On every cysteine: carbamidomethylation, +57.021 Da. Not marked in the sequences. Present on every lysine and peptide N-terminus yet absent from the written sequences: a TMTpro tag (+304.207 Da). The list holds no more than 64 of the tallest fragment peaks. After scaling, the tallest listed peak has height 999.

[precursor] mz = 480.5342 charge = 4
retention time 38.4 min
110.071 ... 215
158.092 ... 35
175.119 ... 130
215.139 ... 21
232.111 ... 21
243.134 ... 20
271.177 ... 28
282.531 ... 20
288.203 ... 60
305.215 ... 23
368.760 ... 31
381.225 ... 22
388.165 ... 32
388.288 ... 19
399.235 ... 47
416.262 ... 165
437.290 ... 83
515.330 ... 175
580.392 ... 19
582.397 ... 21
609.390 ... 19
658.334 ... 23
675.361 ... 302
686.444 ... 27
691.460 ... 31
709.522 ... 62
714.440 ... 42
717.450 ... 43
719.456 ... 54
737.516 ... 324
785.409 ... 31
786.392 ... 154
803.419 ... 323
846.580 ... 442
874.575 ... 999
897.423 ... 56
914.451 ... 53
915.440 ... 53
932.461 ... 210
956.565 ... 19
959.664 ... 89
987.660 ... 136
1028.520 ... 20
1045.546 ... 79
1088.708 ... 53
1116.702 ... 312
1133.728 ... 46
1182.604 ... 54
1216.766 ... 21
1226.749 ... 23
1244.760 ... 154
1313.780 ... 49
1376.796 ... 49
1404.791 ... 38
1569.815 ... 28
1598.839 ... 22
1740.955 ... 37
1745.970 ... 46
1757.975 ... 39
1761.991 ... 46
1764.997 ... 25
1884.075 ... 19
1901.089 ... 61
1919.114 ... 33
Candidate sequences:
* KHLEQCVQLR 99%
Molecular formula: C71[13C]14H145N21[15N]4O22S
Species: Rattus norvegicus
Fragment ions: {"y1": 175.119, "y2": 288.203, "y3": 416.262, "y4": 515.330, "y5": 675.361, "y6": 803.419, "y7": 932.461, "y8": 1045.546, "y9": 1182.604, "b1": 737.516, "b2": 874.575, "b3": 987.660, "b4": 1116.702, "b5": 1244.760, "b6": 1404.791, "y1-NH3": 158.092, "y2-NH3": 271.177, "y3-NH3": 399.235, "y5-NH3": 658.334, "y6-NH3": 786.392, "y7-H2O": 914.451, "y7-NH3": 915.440, "y8-NH3": 1028.520, "b5-H2O": 1226.749, "a1": 709.522, "a2": 846.580, "a3": 959.664, "a4": 1088.708, "a5": 1216.766, "a6": 1376.796, "prec": 1919.114, "internal LE-CO": 215.139, "internal LE": 243.134, "internal QCV": 388.165, "immonium H": 110.071, "whole tag": 305.215}

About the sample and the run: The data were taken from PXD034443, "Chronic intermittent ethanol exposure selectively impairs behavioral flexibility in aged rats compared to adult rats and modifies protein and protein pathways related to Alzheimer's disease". Sample organism: Rattus norvegicus. Experimental condition: material: hippocampus; time: young adult (8 weeks old at start); tmt mix: ethanol gavage and water gavage rats; fraction: 10. The protease here was trypsin. Instrument for these spectra: Q Exactive HF.